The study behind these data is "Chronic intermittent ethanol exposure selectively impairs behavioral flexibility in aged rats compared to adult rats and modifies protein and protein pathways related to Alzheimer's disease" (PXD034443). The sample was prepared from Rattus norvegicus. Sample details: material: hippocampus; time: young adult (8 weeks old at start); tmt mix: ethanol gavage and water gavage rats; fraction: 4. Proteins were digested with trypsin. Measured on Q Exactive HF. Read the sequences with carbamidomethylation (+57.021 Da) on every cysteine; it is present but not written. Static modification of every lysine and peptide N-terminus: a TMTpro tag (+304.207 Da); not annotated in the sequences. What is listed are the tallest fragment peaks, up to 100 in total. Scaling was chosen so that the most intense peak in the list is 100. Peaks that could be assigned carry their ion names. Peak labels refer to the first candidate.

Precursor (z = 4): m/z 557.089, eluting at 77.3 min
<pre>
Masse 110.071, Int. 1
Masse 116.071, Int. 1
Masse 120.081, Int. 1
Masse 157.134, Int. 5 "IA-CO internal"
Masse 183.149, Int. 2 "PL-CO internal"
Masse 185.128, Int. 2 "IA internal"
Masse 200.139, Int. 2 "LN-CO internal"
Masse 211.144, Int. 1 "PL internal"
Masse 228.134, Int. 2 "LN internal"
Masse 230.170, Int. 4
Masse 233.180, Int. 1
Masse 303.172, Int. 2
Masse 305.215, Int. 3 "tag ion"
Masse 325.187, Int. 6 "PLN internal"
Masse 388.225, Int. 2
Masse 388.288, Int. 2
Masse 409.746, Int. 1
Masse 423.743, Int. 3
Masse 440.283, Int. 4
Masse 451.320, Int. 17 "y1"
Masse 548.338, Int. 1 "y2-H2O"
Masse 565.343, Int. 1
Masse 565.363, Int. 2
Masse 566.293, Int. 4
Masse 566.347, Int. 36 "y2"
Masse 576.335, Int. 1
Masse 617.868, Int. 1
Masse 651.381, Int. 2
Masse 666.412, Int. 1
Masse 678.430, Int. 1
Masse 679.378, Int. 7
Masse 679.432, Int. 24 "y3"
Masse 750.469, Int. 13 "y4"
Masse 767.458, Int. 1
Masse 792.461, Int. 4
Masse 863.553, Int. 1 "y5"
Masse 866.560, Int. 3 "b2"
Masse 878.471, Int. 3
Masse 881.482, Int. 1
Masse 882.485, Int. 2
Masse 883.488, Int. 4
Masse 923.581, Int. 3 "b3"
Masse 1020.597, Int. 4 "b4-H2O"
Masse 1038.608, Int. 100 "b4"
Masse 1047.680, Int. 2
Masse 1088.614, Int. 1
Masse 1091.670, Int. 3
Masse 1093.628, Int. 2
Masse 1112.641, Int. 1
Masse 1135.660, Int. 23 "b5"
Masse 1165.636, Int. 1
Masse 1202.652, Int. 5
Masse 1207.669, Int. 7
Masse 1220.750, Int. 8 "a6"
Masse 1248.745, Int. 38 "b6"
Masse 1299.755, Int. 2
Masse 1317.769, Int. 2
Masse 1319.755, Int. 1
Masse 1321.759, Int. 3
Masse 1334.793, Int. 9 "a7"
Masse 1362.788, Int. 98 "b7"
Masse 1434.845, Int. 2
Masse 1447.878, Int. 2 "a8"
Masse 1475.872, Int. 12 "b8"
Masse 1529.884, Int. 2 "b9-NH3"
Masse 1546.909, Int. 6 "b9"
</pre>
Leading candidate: EKGDPLNIAIDK
ID confidence: secure, 99%
Competing matches: none close
Formula: C81[13C]21H172N18[15N]6O29
Bond coverage: 10 of 11
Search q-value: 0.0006
From protein: Catenin alpha-2 (Ctnna2, A0ABK0LFY4)
Position in protein: 370-381
Organism: Rattus norvegicus
Residues the ladder does not order: E1-K2